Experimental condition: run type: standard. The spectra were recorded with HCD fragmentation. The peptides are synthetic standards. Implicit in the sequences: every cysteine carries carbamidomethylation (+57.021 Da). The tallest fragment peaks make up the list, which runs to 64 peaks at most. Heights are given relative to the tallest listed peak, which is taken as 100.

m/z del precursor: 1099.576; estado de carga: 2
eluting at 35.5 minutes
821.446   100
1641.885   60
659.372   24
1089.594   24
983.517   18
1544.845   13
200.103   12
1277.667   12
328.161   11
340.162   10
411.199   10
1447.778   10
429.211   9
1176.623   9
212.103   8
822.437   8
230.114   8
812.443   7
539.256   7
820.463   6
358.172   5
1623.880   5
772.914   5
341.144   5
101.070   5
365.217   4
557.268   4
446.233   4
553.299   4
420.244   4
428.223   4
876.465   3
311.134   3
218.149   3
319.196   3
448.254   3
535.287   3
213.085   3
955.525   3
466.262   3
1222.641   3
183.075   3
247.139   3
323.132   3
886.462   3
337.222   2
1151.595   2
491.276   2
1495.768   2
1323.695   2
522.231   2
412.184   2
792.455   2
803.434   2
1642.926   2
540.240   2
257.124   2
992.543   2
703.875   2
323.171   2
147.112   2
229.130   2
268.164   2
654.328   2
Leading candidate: AQQTQPPGLTSPGLYPAATTAK (very strong)
Elemental formula: C97H156N26O32; Cleavages seen: 17 of 21; Residues the ladder does not order: A1-Q2, G8-L9, G13-L14, P16-A17
Peak annotations: immonium Q at 101.070, y_1 at 147.112, b_2-NH3 at 183.075, b_2 at 200.103, int(QT-H2O) at 212.103, y_2 at 218.149, int(QQ-CO) at 229.130, int(QT) at 230.114, int(QQ) at 257.124, int(PGL) at 268.164, b_3-NH3 at 311.134, y_3 at 319.196, int(QPP) at 323.171, b_3 at 328.161, int(QQT-H2O) at 340.162, int(QQT) at 358.172, int(PPGL) at 365.217, b_4-H2O at 411.199, b_4-NH3 at 412.184, y_4 at 420.244, b_4 at 429.211, int(PPGLT) at 466.262, y_5 at 491.276, b_5-H2O at 539.256, b_5-NH3 at 540.240, int(PPGLTS) at 553.299, b_5 at 557.268, b_6 at 654.328, y_7 at 659.372, y_16++ at 772.914, y_17-H2O++ at 812.443, y_17++ at 821.446, y_8 at 822.437, y_18-H2O++ at 876.465, y_10 at 992.543, y_11 at 1089.594, y_12 at 1176.623, y_13 at 1277.667, y_15 at 1447.778, y_16 at 1544.845, y_17-H2O at 1623.880, y_17 at 1641.885